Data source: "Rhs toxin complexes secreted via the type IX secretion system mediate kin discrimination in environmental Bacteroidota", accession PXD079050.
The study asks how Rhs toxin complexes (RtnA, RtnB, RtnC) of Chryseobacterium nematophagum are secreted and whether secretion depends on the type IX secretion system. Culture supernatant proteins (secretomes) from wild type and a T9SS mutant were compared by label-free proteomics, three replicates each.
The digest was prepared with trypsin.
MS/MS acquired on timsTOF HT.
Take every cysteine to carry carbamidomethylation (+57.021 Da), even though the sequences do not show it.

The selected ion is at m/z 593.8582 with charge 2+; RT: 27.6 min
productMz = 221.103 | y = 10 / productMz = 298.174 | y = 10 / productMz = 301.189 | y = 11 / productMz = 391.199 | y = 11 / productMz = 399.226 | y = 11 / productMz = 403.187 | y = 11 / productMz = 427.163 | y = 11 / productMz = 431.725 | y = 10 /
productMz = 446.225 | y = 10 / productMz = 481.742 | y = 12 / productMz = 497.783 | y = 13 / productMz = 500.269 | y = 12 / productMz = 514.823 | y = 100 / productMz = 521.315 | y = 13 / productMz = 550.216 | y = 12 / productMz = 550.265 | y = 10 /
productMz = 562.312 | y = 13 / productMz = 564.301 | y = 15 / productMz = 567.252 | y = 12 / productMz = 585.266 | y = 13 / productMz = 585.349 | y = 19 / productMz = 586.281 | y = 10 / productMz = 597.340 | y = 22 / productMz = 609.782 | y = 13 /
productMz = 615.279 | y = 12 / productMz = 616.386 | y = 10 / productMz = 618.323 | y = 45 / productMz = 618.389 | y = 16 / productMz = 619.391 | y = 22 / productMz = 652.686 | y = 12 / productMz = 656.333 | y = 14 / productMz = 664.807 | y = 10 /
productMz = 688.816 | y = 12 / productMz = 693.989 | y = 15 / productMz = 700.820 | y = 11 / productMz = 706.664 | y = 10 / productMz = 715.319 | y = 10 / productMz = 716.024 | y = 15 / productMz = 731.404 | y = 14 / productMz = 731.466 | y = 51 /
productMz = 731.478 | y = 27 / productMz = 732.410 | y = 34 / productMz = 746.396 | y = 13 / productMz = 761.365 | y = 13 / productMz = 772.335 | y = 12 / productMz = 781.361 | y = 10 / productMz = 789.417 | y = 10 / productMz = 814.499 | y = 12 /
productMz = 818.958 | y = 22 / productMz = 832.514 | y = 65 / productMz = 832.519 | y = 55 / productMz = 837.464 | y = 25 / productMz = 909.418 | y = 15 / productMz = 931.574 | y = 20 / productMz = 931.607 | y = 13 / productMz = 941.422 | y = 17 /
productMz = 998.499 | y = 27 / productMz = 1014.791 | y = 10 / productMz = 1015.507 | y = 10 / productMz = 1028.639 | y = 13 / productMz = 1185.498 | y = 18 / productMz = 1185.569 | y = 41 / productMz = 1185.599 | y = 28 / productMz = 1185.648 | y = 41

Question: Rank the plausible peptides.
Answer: {"GTPVTLTIQ[Deamidated]KK": "probable, 85%"}

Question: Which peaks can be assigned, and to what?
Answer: 618.389 [y5] | 731.466 [y6 +L] | 832.514 [y7 +T] | 931.574 [y8 +V] | 1028.639 [y9 +P] | 514.823 [y9^2] | 814.499 [y7-H2O] | 585.349 [precursor-NH3^2] | 298.174 [internal-TPV] | 399.226 [internal-TPVT]

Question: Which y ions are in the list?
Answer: y5, y6, y7, y8 and y9.